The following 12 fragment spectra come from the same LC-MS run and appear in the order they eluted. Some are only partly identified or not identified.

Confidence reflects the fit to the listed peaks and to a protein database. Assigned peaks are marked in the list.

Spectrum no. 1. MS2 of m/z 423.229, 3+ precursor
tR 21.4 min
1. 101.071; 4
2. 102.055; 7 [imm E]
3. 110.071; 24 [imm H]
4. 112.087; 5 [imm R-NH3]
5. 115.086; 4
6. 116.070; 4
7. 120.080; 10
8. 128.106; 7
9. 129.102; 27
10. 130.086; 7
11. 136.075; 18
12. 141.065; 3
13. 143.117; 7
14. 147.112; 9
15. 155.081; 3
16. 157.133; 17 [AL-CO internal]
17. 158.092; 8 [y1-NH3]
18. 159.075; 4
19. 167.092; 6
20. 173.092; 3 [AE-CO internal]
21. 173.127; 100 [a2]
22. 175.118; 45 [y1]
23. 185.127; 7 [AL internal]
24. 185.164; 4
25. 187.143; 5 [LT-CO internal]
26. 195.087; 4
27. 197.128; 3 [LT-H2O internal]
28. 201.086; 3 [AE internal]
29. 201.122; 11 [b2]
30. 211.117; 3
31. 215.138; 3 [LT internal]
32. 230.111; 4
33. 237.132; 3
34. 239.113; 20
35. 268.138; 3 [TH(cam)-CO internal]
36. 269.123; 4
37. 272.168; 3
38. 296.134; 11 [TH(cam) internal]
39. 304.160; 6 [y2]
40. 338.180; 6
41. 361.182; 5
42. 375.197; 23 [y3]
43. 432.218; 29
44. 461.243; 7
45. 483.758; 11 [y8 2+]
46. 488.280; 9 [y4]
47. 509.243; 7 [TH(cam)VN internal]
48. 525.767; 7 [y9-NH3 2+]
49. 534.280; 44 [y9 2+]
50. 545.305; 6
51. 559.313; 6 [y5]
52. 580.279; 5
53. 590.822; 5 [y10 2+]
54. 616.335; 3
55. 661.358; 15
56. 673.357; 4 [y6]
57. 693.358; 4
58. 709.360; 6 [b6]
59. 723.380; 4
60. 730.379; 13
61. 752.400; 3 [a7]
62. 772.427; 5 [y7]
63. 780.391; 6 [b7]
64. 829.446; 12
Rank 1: SLTH(cam)VNALAER
Certainty: 0.70
Competing matches: something unlisted - 0.30

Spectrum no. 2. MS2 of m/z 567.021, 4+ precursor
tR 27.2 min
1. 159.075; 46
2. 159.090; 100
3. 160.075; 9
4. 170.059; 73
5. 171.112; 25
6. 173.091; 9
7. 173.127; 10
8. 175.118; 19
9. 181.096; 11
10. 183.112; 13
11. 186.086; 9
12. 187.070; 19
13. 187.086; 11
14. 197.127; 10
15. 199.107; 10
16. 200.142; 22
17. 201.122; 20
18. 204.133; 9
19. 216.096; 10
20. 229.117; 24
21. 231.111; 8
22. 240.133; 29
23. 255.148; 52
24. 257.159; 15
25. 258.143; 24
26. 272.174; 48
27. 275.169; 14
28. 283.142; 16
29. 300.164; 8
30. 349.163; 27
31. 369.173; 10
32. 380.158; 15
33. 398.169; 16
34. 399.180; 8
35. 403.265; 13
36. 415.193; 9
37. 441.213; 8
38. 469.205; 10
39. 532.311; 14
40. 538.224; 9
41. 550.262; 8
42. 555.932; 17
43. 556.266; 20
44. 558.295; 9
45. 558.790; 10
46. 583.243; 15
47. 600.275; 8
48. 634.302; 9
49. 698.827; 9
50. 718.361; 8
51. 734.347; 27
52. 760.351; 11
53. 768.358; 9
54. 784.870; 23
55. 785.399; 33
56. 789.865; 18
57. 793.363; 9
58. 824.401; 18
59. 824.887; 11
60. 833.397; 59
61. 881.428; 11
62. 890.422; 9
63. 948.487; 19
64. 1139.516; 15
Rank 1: no confident match

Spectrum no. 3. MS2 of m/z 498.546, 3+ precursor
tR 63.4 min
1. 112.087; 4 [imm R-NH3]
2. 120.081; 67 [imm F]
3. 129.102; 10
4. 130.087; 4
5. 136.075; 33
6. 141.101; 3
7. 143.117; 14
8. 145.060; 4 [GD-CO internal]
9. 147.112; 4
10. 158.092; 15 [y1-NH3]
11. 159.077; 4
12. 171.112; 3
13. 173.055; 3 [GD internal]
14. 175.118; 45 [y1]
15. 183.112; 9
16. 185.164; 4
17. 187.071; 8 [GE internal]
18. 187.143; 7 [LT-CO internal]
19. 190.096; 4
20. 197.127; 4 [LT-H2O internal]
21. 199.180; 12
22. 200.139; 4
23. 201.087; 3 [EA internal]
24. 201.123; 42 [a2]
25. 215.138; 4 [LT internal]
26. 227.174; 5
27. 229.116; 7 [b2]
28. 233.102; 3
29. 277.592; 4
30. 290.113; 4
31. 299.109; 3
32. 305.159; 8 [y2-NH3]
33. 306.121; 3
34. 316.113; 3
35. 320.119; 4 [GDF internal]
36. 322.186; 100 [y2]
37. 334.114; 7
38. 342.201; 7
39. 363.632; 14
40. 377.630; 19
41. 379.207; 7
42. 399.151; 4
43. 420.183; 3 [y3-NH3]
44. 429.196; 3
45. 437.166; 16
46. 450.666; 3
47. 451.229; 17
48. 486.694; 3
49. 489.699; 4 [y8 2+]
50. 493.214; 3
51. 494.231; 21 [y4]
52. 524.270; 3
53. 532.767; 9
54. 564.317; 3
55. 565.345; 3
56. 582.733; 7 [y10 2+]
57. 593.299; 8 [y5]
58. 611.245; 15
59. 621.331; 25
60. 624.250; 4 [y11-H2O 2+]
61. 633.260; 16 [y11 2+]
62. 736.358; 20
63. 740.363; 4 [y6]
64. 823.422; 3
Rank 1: DLTGEAEFVGDFR plus a calcium ion in place of two protons (+37.947 Da), site not determined
Certainty: 0.90

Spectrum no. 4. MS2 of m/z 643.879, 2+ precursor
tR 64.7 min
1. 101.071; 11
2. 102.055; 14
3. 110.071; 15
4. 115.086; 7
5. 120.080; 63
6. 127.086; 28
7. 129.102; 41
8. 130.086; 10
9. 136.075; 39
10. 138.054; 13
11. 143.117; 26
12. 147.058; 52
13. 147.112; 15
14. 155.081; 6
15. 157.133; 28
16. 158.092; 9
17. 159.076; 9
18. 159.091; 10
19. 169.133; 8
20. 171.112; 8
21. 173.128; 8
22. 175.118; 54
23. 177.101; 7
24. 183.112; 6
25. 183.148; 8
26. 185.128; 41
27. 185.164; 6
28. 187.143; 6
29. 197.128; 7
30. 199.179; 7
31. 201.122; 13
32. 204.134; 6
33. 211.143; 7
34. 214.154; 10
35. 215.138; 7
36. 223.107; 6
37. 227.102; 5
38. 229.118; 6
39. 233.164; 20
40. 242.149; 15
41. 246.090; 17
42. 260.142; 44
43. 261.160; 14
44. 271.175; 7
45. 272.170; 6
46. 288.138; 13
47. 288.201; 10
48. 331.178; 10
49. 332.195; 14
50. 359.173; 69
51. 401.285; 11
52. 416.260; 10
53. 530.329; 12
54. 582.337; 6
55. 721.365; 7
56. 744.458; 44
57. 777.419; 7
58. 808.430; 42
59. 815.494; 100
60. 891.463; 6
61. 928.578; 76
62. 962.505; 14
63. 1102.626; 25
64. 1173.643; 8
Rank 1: no reliable match

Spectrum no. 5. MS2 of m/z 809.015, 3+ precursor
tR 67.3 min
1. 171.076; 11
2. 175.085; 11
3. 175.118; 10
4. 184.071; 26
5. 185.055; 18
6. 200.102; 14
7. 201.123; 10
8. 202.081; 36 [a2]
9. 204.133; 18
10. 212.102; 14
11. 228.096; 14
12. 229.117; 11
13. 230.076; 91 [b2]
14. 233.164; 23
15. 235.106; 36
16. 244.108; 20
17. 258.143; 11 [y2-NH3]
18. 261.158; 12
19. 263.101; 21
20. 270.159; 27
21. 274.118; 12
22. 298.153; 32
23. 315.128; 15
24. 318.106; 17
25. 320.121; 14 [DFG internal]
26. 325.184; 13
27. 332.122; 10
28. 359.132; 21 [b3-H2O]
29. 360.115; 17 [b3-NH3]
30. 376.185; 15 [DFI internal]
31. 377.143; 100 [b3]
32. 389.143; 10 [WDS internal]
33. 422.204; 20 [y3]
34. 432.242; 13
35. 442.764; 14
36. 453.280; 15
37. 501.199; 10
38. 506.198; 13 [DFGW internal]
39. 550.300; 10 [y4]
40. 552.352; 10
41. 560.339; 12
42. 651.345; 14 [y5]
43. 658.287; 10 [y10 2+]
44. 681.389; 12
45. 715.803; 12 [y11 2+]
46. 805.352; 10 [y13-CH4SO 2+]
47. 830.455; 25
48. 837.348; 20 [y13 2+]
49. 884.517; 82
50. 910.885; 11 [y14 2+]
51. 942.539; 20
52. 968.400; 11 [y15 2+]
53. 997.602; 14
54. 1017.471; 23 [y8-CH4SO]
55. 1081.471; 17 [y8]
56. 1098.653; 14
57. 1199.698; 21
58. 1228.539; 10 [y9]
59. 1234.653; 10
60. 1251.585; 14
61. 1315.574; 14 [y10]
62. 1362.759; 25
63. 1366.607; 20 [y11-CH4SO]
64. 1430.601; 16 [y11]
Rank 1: NDFIDFGWDSFDE(cam)ETKM(ox)QK
Certainty: 0.25
Competing matches: NDFIDFGWDSFDEE(cam)TKM(ox)QK - 0.25; NDFIDFGWDSFD(cam)EETKM(ox)QK - 0.25; something unlisted - 0.25
These differ only in where the modification sits.

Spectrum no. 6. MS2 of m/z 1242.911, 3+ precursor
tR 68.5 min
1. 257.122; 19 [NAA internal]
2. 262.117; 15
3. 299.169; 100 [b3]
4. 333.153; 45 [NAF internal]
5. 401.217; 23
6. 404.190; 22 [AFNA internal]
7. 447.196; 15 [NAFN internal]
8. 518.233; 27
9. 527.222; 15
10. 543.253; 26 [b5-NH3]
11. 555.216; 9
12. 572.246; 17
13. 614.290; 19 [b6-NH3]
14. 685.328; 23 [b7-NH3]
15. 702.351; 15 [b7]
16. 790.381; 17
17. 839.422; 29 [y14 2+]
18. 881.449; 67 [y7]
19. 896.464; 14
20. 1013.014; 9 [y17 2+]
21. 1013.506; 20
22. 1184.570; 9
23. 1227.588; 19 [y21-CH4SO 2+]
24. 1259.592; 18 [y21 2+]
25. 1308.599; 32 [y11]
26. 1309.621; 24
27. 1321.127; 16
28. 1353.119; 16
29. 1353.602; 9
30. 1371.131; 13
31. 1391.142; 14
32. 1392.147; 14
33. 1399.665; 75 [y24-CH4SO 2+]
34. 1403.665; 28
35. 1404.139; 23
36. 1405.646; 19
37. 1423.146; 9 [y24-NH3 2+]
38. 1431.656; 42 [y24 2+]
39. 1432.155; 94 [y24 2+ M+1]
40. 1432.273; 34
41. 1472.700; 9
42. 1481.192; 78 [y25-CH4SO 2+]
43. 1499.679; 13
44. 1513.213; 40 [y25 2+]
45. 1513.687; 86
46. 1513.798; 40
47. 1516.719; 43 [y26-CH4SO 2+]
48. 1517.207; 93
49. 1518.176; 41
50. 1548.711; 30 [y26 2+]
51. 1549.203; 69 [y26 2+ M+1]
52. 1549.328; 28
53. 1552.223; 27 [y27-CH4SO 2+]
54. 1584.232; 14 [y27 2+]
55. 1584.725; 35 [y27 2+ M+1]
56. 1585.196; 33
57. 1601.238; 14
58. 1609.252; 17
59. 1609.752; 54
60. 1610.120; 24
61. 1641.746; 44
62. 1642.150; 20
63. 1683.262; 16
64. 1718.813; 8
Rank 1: INAFNAAYGTE(cam)SC(cam)VM(ox)SFIVNRPSNEPGFYLER
Certainty: 0.40
Competing matches: something unlisted - 0.60

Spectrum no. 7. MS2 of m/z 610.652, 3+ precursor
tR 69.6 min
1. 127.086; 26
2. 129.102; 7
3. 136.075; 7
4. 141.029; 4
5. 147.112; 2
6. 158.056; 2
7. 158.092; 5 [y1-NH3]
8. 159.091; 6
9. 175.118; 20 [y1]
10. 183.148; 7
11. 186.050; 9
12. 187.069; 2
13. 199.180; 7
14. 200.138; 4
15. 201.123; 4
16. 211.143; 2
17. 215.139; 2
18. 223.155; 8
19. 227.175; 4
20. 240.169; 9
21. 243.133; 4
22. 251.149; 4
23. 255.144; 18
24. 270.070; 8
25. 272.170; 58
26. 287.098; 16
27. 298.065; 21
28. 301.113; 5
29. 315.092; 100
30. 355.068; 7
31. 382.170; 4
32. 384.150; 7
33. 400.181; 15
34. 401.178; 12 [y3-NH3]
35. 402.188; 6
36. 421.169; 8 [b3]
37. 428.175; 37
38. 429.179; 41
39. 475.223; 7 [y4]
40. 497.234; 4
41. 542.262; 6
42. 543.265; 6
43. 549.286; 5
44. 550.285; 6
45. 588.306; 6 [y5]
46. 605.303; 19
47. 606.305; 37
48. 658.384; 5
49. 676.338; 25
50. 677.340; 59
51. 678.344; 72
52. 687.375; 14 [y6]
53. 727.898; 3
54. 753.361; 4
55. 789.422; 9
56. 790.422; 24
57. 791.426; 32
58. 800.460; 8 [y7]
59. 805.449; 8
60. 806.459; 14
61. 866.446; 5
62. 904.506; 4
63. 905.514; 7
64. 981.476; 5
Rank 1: (cam)-SFELPDGNIIVIGNER
Certainty: 0.30
Competing matches: SFE(cam)LPDGNIIVIGNER - 0.05; something unlisted - 0.65
These differ only in where the modification sits.

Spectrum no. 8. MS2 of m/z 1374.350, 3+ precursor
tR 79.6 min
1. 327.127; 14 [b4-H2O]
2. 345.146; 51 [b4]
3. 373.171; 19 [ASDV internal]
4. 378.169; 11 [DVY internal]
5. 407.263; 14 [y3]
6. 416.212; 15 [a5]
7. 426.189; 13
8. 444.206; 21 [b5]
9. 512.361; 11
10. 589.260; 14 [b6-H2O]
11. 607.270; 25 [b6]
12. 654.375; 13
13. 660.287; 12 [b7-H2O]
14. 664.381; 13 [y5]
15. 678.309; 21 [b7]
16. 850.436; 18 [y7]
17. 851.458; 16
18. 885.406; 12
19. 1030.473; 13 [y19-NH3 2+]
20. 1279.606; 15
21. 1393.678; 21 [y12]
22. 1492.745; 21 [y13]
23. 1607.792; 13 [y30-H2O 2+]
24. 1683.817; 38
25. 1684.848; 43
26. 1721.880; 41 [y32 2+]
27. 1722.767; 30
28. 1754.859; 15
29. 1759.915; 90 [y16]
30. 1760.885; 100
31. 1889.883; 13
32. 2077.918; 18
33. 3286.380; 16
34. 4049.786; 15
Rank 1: AASDVYAPISGTVVEINDKLSDDPGLVNTQAEGEAWFIK via the M+1 peak
Certainty: 0.90
Chemical formula: C183H283N45O63
Taxon: Phaeodactylum tricornutum

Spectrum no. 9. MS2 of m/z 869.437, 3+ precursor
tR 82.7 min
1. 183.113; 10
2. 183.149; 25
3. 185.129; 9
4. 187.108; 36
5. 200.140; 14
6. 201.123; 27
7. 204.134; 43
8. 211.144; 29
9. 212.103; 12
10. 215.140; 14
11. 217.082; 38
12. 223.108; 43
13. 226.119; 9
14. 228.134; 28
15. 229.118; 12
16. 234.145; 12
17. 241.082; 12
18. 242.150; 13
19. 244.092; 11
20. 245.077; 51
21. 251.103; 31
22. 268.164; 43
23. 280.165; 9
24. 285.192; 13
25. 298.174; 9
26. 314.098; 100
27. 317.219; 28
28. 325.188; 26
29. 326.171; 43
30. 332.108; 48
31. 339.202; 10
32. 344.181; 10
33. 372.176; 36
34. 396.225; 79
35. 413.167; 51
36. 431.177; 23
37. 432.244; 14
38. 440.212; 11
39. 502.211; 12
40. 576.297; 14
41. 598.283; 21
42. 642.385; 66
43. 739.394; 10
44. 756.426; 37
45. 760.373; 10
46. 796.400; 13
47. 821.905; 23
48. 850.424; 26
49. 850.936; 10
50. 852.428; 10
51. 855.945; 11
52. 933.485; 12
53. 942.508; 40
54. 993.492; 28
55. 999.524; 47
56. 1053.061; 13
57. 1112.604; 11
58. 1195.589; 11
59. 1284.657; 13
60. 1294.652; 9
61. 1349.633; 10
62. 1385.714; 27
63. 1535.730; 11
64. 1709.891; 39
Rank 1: unidentified

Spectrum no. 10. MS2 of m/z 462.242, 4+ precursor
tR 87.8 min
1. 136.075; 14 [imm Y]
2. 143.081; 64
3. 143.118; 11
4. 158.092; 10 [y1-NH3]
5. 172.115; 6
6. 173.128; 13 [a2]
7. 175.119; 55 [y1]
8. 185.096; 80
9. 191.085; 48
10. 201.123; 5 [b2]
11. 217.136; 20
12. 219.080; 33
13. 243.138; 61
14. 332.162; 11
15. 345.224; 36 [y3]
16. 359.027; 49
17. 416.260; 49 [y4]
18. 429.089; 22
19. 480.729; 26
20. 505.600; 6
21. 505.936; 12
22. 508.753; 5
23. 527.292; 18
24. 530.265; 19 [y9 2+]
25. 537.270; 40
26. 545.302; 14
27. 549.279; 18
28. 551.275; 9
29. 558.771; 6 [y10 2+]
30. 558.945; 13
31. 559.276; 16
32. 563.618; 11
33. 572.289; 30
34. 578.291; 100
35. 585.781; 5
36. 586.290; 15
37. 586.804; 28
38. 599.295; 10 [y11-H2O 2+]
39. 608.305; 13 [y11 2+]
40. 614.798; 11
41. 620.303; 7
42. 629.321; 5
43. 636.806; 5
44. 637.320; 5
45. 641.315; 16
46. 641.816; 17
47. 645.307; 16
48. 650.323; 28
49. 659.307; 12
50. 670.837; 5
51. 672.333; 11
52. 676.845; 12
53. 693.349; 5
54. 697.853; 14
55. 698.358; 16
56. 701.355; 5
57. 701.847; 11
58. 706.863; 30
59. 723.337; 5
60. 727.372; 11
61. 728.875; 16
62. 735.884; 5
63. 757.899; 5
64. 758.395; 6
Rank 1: ISM(ox)LAVVGYLVTEAGIR + a calcium ion in place of two protons (+37.947 Da) (site open)
Certainty: 0.90
Taxon: Phaeodactylum tricornutum

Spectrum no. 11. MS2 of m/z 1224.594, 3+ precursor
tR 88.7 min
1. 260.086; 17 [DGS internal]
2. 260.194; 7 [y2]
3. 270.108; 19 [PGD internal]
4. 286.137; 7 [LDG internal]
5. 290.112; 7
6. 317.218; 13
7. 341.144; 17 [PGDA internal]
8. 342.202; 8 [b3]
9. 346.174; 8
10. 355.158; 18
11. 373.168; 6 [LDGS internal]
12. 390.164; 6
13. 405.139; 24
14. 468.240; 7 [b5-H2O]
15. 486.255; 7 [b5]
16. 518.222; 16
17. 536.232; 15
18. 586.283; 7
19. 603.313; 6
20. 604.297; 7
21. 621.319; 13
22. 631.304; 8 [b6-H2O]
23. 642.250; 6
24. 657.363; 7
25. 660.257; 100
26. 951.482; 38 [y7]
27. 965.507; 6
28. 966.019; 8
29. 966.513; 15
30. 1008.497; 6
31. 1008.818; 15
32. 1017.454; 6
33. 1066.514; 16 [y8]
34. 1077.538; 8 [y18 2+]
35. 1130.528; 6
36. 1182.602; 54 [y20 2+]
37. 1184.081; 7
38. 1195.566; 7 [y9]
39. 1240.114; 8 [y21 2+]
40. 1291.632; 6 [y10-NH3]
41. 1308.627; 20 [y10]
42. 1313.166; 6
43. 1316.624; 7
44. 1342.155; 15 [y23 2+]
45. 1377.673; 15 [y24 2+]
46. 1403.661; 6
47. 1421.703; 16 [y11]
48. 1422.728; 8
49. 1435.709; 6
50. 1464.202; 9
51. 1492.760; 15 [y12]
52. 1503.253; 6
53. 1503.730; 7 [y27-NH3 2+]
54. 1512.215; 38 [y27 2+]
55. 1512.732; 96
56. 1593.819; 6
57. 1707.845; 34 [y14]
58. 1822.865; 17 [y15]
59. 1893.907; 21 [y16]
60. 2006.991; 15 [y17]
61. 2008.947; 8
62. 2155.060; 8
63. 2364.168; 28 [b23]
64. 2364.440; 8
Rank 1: LLDGSYPGDAGFDPLFLADSQALLEDYRD(cam)AEIK
Certainty: 0.35
Competing matches: LLDGSYPGDAGFDPLFLADSQALLEDYRDAE(cam)IK - 0.35; something unlisted - 0.30
These differ only in where the modification sits.

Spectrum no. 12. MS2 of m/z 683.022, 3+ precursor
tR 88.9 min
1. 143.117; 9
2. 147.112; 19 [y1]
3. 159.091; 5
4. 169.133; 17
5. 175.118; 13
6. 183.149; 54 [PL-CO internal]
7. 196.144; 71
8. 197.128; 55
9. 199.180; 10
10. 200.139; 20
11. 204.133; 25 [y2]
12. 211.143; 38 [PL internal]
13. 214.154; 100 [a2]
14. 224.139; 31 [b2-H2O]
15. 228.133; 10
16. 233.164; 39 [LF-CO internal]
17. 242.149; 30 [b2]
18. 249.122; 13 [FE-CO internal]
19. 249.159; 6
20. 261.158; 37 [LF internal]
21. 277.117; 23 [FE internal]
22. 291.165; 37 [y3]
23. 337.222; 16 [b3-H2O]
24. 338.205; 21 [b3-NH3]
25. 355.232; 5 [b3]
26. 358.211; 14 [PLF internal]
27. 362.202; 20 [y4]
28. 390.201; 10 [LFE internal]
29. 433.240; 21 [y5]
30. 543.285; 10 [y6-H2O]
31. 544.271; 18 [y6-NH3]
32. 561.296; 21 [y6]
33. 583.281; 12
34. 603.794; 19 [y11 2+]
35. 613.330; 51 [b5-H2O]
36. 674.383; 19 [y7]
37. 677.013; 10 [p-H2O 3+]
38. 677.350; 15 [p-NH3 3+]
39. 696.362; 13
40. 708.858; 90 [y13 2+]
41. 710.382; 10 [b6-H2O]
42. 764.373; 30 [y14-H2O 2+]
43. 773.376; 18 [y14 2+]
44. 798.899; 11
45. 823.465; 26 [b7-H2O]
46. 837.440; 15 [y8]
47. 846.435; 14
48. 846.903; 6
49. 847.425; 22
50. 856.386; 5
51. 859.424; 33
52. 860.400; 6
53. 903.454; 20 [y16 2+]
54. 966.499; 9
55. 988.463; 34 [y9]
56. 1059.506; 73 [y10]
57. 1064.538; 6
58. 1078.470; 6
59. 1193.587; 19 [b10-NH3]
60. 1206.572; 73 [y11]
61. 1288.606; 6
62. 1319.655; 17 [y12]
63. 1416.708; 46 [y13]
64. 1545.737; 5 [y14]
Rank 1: QILFEPLFAEYIQAASGK + a sodium ion in place of a proton (+21.982 Da) (site open)
Certainty: 0.90
Taxon: Phaeodactylum tricornutum

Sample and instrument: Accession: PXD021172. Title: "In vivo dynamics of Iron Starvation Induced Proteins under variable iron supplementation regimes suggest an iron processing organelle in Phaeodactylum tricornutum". Source organism: Phaeodactylum tricornutum. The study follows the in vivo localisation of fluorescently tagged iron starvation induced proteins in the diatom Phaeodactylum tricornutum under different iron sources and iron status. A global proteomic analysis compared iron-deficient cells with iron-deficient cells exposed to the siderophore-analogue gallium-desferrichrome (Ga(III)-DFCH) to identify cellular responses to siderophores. The sample: material: cells. Enzyme used for proteolysis: trypsin. Tandem mass spectra were obtained on Q Exactive Plus.